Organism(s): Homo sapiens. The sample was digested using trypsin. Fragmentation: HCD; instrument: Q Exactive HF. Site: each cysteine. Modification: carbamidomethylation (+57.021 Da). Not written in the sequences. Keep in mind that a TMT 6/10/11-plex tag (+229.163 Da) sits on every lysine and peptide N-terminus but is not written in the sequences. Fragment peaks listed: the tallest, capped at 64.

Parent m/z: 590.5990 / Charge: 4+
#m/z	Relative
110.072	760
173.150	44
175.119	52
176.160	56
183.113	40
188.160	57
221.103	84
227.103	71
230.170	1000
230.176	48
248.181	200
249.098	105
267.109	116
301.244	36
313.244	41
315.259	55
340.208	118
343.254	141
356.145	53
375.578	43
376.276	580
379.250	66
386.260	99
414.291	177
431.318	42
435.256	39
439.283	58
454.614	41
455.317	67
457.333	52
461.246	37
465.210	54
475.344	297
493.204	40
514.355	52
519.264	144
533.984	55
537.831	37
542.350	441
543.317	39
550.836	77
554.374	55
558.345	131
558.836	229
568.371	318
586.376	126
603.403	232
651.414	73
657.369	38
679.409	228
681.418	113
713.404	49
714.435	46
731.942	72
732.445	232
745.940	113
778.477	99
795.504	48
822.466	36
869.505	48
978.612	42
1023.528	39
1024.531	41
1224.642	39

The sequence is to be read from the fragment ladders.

The neutral mass is 2358.367 Da for the 4+ precursor at m/z 590.5990.

Take water plus a proton (19.018) as the start and read the y series from the C-terminus:
y1 376.276: +357.258 = K(+229.16)
y2 475.344: +99.068 = V
y3 603.403: +128.059 = Q
y4 732.445: +129.042 = E
y5 869.505: +137.060 = H
y? 1224.642: +355.137 = a stretch that the mass alone does not identify
What is left from the last y ion to MH+: 1134.73 = a stretch that the mass alone does not identify

b series read N-terminus first; origin at a proton (1.007):
b1 343.254: +342.247 = L/I with the terminal +229.16
b2 414.291: +71.037 = A
b3 542.350: +128.059 = Q
b4 679.409: +137.059 = H
b5 778.477: +99.068 = V

Between the cleavages of b 778.477 and y 1224.642, by the precursor mass: 357.26 = K(+229.16)

These singly charged ions give only part of the sequence: LAQHVK<355.137>HEQVK. L stands for leucine or isoleucine, which have the same mass.

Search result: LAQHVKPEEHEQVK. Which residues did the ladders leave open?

355.137 Da is PEE, whose residues add up to 355.138.
Calculated mass 2358.363 Da; observed 2358.367 Da.

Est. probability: 0.99
What each peak is: y1 at 376.276 | y2 at 475.344 | y3 at 603.403 | y4 at 732.445 | y5 at 869.505 | y5^2+ at 435.256 | y8 at 1224.642 | b1 at 343.254 | b2 at 414.291 | b3 at 542.350 | b4 at 679.409 | b4^2+ at 340.208 | b5 at 778.477 | b6^2+ at 568.371 | b6^3+ at 379.250 | b8^2+ at 681.418 | b8^3+ at 454.614 | b9^2+ at 745.940 | b10^3+ at 543.317 | y2-18 at 457.333 | y3-17 at 586.376 | y4-18 at 714.435 | a1 at 315.259 | a3 at 514.355 | a4 at 651.414 | internal PE at 227.103 | internal EH-18 at 249.098 | internal EH at 267.109 | internal PEE at 356.145 | internal KP at 455.317 | internal PEEH at 493.204 | internal KPEE at 713.404 | imm(H) at 110.072 | intact tag at 230.170